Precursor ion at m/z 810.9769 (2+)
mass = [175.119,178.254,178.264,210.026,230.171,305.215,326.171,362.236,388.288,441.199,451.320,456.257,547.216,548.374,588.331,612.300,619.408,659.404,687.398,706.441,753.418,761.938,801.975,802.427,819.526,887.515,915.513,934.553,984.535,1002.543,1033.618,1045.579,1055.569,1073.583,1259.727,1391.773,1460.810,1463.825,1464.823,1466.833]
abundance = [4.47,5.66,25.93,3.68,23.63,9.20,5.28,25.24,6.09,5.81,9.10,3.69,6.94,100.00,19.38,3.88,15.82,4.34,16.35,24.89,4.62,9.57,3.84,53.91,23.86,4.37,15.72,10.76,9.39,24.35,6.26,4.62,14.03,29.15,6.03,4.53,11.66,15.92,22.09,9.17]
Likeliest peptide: [+304.2071]-GPEVDISAPK[+304.2071] (0.99)
Mods: a TMTpro tag on the N-terminus and a TMTpro tag on K10
Error: +0.8 ppm
Bonds covered: 8 of 9
Neutral mass: 1619.939 Da
Order not fixed by the main ion series: P2-E3
Labelled peaks: cleaved tag at 305.215, int. PEV at 326.171, b1 at 362.236, int. PEVD at 441.199, y1 at 451.320, y2 at 548.374, b3 at 588.331, y3 at 619.408, a4 at 659.404, b4 at 687.398, y4 at 706.441, prec-H2O²⁺ at 801.975, b5 at 802.427, y5 at 819.526, a6 at 887.515, b6 at 915.513, y6 at 934.553, b7-H2O at 984.535, b7 at 1002.543, y7 at 1033.618, a8 at 1045.579, b8-H2O at 1055.569, b8 at 1073.583, y9 at 1259.727

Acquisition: Sample species: Mus musculus. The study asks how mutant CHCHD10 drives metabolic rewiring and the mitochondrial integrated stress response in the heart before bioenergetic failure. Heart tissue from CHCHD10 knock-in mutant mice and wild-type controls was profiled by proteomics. The sample: material: heart. The proteins were cleaved with trypsin. The spectra come from Orbitrap Fusion Lumos, and fragmentation was by HCD.